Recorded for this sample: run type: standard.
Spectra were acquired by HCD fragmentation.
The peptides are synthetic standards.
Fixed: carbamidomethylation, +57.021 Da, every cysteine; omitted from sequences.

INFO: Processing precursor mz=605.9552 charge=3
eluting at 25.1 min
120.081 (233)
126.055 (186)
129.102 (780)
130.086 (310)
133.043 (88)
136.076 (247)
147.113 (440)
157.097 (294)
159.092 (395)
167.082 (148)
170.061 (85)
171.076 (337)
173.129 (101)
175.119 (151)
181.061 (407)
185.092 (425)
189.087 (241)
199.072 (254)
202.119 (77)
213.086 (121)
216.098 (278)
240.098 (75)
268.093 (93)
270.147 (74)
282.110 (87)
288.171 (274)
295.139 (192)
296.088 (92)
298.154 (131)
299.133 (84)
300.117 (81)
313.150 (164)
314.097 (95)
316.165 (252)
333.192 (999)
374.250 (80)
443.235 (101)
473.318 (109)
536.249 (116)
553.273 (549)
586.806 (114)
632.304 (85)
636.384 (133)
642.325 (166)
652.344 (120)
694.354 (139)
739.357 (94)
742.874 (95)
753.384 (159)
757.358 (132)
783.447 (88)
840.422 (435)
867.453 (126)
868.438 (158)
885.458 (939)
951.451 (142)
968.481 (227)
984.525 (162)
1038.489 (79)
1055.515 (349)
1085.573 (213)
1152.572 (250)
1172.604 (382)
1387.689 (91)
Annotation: 147.113 = y1, 333.192 = y2, 632.304 = y5, 885.458 = y7, 443.235 = y7++, 984.525 = y8, 1085.573 = y9, 1172.604 = y10, 586.806 = y10++, 1387.689 = y12, 694.354 = y12++, 742.874 = y13++, 129.102 = y1-H2O, 130.086 = y1-NH3, 316.165 = y2-NH3, 216.098 = y3-NH3++, 867.453 = y7-H2O, 868.438 = y7-NH3, 642.325 = y11-NH3++, 199.072 = b2-H2O, 314.097 = b3-H2O, 189.087 = a2, 157.097 = int(PS-CO), 167.082 = int(PS-H2O), 185.092 = int(PS), 213.086 = int(DP), 282.110 = int(SDP-H2O), 295.139 = int(PSQ-H2O), 300.117 = int(SDP), 313.150 = int(PSQ), 553.273 = int(PRSPD), 739.357 = int(PRSPDW), 159.092 = immonium W
Candidates:
#1 ESDPSQSTVPRSPDWK, probability 99%
Molecular formula: C77H118N22O29
Monoisotopic mass: 1814.8435 Da
Intensity explained: 64%
Neutral mass: 1814.844 Da
Order taken from the database: E1-D3, S5-Q6, P10-R11, S12-D14